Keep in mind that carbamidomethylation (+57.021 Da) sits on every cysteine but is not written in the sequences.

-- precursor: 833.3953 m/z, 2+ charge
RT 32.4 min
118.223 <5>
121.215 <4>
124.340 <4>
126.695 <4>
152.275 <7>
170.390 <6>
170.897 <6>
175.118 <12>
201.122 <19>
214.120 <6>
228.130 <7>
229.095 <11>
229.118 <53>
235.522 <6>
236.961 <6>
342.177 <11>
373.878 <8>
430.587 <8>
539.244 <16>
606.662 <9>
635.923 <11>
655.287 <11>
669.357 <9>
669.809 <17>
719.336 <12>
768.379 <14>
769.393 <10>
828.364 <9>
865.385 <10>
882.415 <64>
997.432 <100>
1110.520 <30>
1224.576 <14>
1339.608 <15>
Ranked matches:
#1 VEVNNLN[+0.9840]NLNNHDR (confidence 98%)
Monoisotopic mass: 1664.7867 Da
From protein: Eukaryotic translation initiation factor 4E-binding protein 2 (EIF4EBP2, Q13542)
Residues: 93-106
Marked peaks:
y8	997.432
y7	882.415
b2	229.118
y9	1110.520
a2	201.122
y11(2+)	669.809
b5-NH3	539.244
y10	1224.576
y6	768.379
y12(2+)	719.336
y1	175.118
y5	655.287
int. NNL	342.177
y7-NH3	865.385
b6	669.357
int. VN	214.120

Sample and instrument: The specimen is from Homo sapiens. The peptides come from proteins digested with trypsin. The spectra were recorded with HCD fragmentation.